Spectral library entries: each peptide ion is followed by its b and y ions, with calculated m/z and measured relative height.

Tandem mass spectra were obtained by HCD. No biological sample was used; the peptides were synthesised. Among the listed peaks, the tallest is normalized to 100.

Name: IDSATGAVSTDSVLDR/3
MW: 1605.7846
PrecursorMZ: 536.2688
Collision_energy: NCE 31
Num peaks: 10
175.119 84 y1
229.118 41 b2
290.146 18 y2
403.230 93 y3
502.298 47 y4
589.330 100 y5
616.294 24 b7
704.357 85 y6
805.405 34 y7
892.437 85 y8

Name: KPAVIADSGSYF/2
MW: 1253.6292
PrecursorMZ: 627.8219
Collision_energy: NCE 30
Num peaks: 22
166.086 83 y1
226.155 3 b2
297.192 4 b3
329.150 53 y2
348.208 1 b7^2+
391.724 3 b8^2+
396.261 18 b4
416.182 1 y3
420.235 1 b9^2+
463.751 6 b10^2+
509.345 16 b5
545.282 1 b11^2+
560.235 2 y5
580.382 9 b6
695.409 15 b7
746.299 1 y7
782.441 9 b8
839.462 21 b9
859.383 2 y8
926.494 100 b10
958.452 3 y9
1089.557 40 b11

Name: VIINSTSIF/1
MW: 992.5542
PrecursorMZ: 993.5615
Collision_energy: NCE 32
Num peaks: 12
166.086 2 y1
213.160 100 b2
279.170 10 y2
326.244 41 b3
440.287 37 b4
527.319 30 b5
554.282 4 y5
628.366 5 b6
668.325 2 y6
715.398 6 b7
781.409 1 y7
828.483 1 b8

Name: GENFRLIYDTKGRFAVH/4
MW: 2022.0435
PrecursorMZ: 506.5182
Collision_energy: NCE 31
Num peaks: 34
156.077 100 y1
187.071 20 b2
255.145 7 y2
301.114 2 b3
302.646 4 b5^2+
305.843 7 y8^3+
343.690 5 y6^2+
344.186 2 y9^3+
359.188 2 b6^2+
398.540 8 y10^3+
407.738 16 y7^2+
458.262 38 y8^2+
473.251 2 y4
473.930 2 y12^3+
497.261 2 b8^2+
515.775 18 y9^2+
525.963 5 y13^3+
574.986 16 y14^3+
597.307 42 y10^2+
604.284 9 b5
605.299 4 b10^2+
613.000 74 y15^3+
623.332 4 b16^3+
629.352 2 y5
653.849 3 y11^2+
656.015 2 y16^3+
669.346 2 b11^2+
686.373 11 y6
710.391 5 y12^2+
717.368 18 b6
814.468 3 y7
830.452 7 b7
884.960 5 b15^2+
1108.542 5 b9

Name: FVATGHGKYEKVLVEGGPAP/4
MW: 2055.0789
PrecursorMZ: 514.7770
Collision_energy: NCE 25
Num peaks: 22
116.071 100 y1
187.108 5 y2
247.144 17 b2
284.160 1 y3
318.181 2 b3
341.182 1 y4
419.229 1 b4
476.250 1 b5
477.598 1 b13^3+
572.642 1 b16^3+
591.649 28 b17^3+
603.988 1 y18^3+
613.309 1 b6
624.000 19 b18^3+
647.679 4 b19^3+
659.351 1 b12^2+
715.893 2 b13^2+
765.427 4 b14^2+
798.426 2 b8
829.949 3 b15^2+
858.459 1 b16^2+
886.970 89 b17^2+

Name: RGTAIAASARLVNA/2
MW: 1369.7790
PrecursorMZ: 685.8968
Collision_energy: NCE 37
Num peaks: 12
204.098 31 y2
386.215 38 b4
478.275 86 b10^2+
499.299 30 b5
570.336 64 b6
641.373 100 b7
728.405 39 b8
799.442 38 b9
801.458 53 y8
872.495 74 y9
985.579 43 y10
1214.685 54 y13

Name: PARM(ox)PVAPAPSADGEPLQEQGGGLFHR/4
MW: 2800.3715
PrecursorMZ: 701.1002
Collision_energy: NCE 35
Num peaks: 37
169.097 57 b2
175.119 73 y1
236.620 14 b4^2+
285.147 10 b5^2+
312.178 34 y2
325.198 17 b3
334.681 36 b6^2+
343.690 5 y6^2+
370.200 48 b7^2+
372.201 6 y7^2+
418.726 34 b8^2+
454.245 19 b9^2+
459.246 31 y3
472.234 22 b4
546.287 5 b11^2+
547.266 7 y15^3+
569.286 5 b5
572.330 5 y4
629.352 11 y5
639.319 6 b13^2+
667.830 5 b14^2+
668.355 28 b6
669.849 47 y12^2+
686.373 30 y6
732.351 14 b15^2+
739.392 100 b7
743.395 95 y7
836.445 6 b8
837.419 10 b17^2+
871.453 49 y8
907.482 47 b9
947.956 14 y18^2+
983.474 13 y19^2+
1000.496 50 y9
1128.554 25 y10
1338.691 40 y12
1524.755 8 y14

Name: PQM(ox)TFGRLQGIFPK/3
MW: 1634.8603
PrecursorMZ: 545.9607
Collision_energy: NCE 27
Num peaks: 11
147.113 47 y1
226.119 64 b2
244.166 90 y2
373.154 15 b3
391.234 22 y3
566.782 46 b10^2+
623.324 53 b11^2+
632.364 49 y11^2+
696.858 71 b12^2+
705.882 100 y12^2+
769.911 81 y13^2+

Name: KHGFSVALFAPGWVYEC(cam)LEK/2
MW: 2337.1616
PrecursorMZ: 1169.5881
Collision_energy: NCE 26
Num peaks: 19
266.161 30 b2
389.239 6 y3
470.251 5 b4
549.270 22 y4
557.283 4 b5
656.352 36 b6
678.313 6 y5
727.389 26 b7
840.473 49 b8
940.444 6 y7
987.541 57 b9
1032.014 16 b18^2+
1058.578 96 b10
1096.535 23 b19^2+
1105.541 66 y19^2+
1280.598 100 y10
1351.635 49 y11
1498.703 25 y12
1611.788 8 y13

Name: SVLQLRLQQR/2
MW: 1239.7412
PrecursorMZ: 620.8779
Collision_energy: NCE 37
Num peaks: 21
175.119 84 y1
187.108 100 b2
300.192 26 b3
303.178 15 y2
350.714 3 y5^2+
407.256 10 y6^2+
428.250 11 b4
431.236 19 y3
471.286 10 y7^2+
527.828 18 y8^2+
541.334 4 b5
544.320 47 y4
577.362 4 y9^2+
697.436 20 b6
700.421 2 y5
810.520 8 b7
813.505 4 y6
938.578 21 b8
941.564 3 y7
1054.648 3 y8
1066.637 24 b9